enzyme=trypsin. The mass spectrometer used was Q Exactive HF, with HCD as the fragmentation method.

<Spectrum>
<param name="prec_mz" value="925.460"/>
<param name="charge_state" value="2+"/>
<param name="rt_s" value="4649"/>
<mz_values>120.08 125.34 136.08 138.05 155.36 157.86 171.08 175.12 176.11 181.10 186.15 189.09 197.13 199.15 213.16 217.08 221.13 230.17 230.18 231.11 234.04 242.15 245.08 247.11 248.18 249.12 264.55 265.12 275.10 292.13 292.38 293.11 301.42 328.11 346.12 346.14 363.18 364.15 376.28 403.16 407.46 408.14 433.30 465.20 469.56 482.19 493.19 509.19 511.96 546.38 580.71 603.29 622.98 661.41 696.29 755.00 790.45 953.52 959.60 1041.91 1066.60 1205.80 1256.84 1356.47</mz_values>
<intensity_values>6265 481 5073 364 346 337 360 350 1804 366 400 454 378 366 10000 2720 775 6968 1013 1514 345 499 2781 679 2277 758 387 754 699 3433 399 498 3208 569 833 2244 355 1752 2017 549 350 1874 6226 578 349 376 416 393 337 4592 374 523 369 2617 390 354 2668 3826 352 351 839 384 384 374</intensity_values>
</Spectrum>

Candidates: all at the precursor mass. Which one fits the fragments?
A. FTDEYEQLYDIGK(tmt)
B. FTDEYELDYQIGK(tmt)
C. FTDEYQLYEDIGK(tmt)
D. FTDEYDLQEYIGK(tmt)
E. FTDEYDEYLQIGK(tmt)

FTDEYQLYEDIGK(tmt), candidate C. The b and y ion matches total 7 for A, 6 for B, 10 for C, 6 for D and 6 for E.

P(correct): 0.99
Fragment matches:
376.28 y1
433.30 y2
546.38 y3
661.41 y4
790.45 y5
953.52 y6
1066.60 y7
249.12 b2
364.15 b3
493.19 b4
231.11 b2-H2O
346.14 b3-H2O
221.13 a2
465.20 a4
189.09 int. TD-CO
217.08 int. TD
242.15 int. QL
245.08 int. DE
265.12 int. EY-CO
275.10 int. EY-H2O
292.13 int. YQ
293.11 int. EY
328.11 int. TDE-H2O
346.12 int. TDE
408.14 int. DEY
509.19 int. TDEY
120.08 F immonium
136.08 Y immonium
230.17 whole tag